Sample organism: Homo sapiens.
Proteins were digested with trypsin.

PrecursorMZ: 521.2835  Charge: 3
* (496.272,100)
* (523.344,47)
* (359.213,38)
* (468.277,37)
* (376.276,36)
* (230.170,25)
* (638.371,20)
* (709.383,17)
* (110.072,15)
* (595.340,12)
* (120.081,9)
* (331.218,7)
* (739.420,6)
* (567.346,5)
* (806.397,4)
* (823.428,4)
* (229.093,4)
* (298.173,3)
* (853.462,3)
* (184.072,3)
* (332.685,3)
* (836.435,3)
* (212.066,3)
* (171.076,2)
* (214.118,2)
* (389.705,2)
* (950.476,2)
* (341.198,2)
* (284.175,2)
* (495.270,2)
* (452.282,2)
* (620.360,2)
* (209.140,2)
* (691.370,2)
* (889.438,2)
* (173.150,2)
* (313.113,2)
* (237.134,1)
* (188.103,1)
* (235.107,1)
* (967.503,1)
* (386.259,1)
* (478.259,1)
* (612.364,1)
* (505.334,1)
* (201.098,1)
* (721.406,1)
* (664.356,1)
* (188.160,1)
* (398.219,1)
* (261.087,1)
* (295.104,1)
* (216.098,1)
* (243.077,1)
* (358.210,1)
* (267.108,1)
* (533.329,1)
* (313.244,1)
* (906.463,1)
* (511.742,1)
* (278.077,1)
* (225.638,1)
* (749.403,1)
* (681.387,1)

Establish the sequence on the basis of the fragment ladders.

The precursor m/z of 521.2835 at charge 3+ translates to a neutral mass of 1560.829 Da.

y series, read from the C-terminus, beginning at water plus a proton (19.018):
y1 376.276: +357.258 = K(+229.16)
y2 523.344: +147.068 = F
y3 638.371: +115.027 = D
y4 739.420: +101.049 = T
y5 853.462: +114.042 = N
y6 967.503: +114.041 = N
Spacing between the final y ion and MH+: 594.33 = a gap of unknown composition

From a start of one proton (1.007), the b ions read from the N-terminal end:
b1 359.213: +358.206 = E with the terminal +229.16
b2 496.272: +137.059 = H
b3 595.340: +99.068 = V
b4 709.383: +114.043 = N
b5 823.428: +114.045 = N

The matched peptide reads [+229.1629]-EHVNNTDFK[+229.1629] and has a calculated mass of 1560.830 Da.

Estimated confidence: very strong
Fragment annotation: {"imm(H)": 110.072, "imm(F)": 120.081, "internal-NT-CO": 188.103, "internal-NN-CO": 201.098, "internal-HV-CO": 209.140, "internal-VN": 214.118, "internal-NT": 216.098, "internal-NN": 229.093, "tag ion": 230.170, "internal-HV": 237.134, "b3++": 298.173, "a1": 331.218, "b1": 359.213, "y1": 376.276, "a2": 468.277, "b2-H2O": 478.259, "b2": 496.272, "y2-H2O": 505.334, "b7-NH3++": 511.742, "y2": 523.344, "a3": 567.346, "b3": 595.340, "y3-H2O": 620.360, "y3": 638.371, "a4": 681.387, "b4-H2O": 691.370, "b4": 709.383, "y4-H2O": 721.406, "y4": 739.420, "b5-NH3": 806.397, "b5": 823.428, "y5-NH3": 836.435, "y5": 853.462, "b6-H2O": 906.463, "y6-NH3": 950.476, "y6": 967.503}